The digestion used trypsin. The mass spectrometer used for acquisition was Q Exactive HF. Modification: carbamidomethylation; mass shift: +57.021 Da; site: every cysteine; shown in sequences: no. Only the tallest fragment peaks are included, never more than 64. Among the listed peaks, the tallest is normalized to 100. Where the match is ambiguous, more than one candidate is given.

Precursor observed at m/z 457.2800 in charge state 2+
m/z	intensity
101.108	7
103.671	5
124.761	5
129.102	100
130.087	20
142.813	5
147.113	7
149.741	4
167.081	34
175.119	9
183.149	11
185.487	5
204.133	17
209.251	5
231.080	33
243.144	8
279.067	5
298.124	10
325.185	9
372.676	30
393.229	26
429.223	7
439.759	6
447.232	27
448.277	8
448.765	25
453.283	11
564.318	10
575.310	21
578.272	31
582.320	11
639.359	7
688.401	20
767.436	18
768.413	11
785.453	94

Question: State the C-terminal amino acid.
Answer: The residue is lysine (K).

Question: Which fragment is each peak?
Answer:
147.113 y1
204.133 y2
575.310 y5
688.401 y6
785.453 y7
393.229 y7(2+)
453.283 b4
767.436 b7
129.102 y1-18
130.087 y1-17
768.413 y7-17
101.108 a1
448.277 prec-18(2+)
448.765 prec-17(2+)
243.144 int(NK)
325.185 int(PLN)
582.320 int(PLNKE)

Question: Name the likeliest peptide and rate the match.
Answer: {"KPLNKEGK": 0.90}

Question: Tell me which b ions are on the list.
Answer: b4 and b7.

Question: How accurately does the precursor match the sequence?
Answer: The theoretical m/z is 457.2769, which gives an error of +6.8 ppm.